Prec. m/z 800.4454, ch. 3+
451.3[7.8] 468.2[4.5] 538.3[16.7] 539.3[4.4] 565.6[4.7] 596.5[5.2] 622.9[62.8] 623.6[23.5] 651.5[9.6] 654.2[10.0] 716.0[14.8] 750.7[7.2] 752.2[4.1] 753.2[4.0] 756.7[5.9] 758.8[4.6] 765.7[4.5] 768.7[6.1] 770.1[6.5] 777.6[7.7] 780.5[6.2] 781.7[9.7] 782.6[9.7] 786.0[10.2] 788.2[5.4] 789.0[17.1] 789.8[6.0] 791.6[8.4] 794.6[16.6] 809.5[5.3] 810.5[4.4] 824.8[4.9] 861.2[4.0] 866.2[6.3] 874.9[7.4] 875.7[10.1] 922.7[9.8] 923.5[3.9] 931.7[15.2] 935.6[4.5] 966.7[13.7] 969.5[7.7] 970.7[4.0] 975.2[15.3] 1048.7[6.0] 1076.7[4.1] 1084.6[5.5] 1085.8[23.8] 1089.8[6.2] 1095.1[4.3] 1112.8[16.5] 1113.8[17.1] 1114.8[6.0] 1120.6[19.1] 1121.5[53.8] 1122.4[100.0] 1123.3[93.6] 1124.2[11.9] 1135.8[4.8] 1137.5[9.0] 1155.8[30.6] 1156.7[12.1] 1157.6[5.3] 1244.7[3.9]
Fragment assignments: y1 (451.3), y2 (538.3), y3 (651.5), y5 (809.5), y6 (969.5), y8 (1155.8), b1 (468.2), b5 (1244.7), b5 2+ (622.9), b7 2+ (716.0), b10 2+ (874.9), b11 2+ (931.7), b12 2+ (975.2), b4-NH3 (1112.8), b11-H2O 2+ (922.7), prec-H2O 3+ (794.6), y2 iso1 (539.3), y6 iso1 (970.7), y8 iso1 (1156.7)
ID: (+304.21)-YTK(+304.21)QDGEC(+57.02)GTLSK(+304.21)
P(correct): 99%
Modifications: a TMTpro tag on the N-terminus, a TMTpro tag on K3, carbamidomethylation on C8 and a TMTpro tag on K13; Formula: C85[13C]21H174N20[15N]6O33S; Calculated mass: 2398.2984 Da; Precursor error: +6.7 ppm; Backbone bonds with an ion: 7 of 12; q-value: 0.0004; Species: Homo sapiens

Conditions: The sample was taken from Homo sapiens. Sample conditions: strain: HEK293A; material: cells; extract: streptavidin pulldown of biotinylated proteins; multiplexed conditions: Galphaq(Q209L)-TurboID, Galphaq(wild type)-TurboID, TurboID-CaaX control. Enzyme used for proteolysis: trypsin. Peptides were fragmented with CID and the spectra were recorded on Orbitrap Fusion. MS2 resolution: low (0.5 m/z tolerance).